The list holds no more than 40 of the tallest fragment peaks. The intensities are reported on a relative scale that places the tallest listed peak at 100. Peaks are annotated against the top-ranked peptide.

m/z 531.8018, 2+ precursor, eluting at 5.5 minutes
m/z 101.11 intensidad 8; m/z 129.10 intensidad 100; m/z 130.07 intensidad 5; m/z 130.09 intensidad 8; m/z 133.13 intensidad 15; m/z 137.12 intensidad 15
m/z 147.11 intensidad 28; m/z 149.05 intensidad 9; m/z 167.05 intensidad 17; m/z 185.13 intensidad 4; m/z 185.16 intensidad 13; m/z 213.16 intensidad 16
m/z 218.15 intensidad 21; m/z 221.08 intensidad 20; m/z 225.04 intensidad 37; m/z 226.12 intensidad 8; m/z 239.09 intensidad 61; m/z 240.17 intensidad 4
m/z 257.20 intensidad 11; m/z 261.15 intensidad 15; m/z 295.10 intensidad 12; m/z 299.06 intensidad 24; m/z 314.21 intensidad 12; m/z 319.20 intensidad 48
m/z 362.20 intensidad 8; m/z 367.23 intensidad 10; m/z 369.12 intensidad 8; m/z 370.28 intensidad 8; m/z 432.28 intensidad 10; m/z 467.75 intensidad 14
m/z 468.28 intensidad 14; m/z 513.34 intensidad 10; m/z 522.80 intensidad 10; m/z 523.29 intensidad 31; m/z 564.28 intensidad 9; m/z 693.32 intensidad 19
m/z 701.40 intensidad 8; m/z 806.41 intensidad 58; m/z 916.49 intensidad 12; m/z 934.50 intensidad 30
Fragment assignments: a1 101.11; y1-H2O 129.10; y1-NH3 130.09; y1 147.11; b2-NH3 240.17; b2 257.20; y2 261.15; y3 362.20; b3 370.28; y8^2 467.75; parent-H2O^2 522.80; parent-NH3^2 523.29; y5 564.28; y6 693.32; b6 701.40; y7 806.41; b8 916.49; y8 934.50
Interpretation: KKLEMATNK - 99%
Modified residues: none
Formula: C45H83N13O14S
Calculated mass: 1061.5903 Da
Share of listed intensity explained: 50%
Bonds covered: 7 of 8
Neutral mass: 1061.589 Da

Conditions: The sample was sourced from Homo sapiens. Recorded for this sample: extract: whole proteome; method: triplex SILAC (light/medium/heavy), basic reversed-phase fractionation, Q Exactive; silac mix: light lenalidomide 1 uM, medium lenalidomide 10 uM, heavy DMSO; fraction: 14. The enzyme used for digestion was trypsin. Fragmentation used: HCD.